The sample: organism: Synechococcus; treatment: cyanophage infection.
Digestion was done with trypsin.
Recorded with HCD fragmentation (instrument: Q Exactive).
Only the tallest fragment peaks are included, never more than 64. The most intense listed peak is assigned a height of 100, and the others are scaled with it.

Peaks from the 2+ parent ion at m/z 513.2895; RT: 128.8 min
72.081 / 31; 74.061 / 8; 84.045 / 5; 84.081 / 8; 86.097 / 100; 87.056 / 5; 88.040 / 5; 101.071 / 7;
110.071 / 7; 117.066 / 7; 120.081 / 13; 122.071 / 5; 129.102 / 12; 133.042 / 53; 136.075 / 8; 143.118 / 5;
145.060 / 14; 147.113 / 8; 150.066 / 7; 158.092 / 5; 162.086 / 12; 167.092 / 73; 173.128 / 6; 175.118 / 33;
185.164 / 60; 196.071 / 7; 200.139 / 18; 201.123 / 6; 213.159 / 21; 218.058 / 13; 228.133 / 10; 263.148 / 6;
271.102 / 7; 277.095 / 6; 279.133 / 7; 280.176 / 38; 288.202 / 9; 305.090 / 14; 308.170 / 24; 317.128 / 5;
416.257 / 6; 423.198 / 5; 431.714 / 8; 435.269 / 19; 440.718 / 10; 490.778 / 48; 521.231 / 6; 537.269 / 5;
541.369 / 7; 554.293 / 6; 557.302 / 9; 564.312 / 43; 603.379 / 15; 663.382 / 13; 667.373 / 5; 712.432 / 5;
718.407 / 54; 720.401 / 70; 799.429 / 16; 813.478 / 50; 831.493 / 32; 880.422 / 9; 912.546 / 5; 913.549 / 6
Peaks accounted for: 175.118: y1 | 603.379: y5 | 718.407: y6 | 831.493: y7 | 308.170: b2 | 423.198: b3 | 158.092: y1-NH3 | 813.478: y7-H2O | 167.092: a1 | 280.176: a2 | 74.061: immonium T | 86.097: immonium L/I | 88.040: immonium D | 110.071: immonium H
Leading candidate: H[Carbamidomethyl]LDLTLTR (likely); or [Carbamidomethyl]-HLDLTLTR (unlikely)
The fragments leave the site open.
Observed mass: 1024.564 Da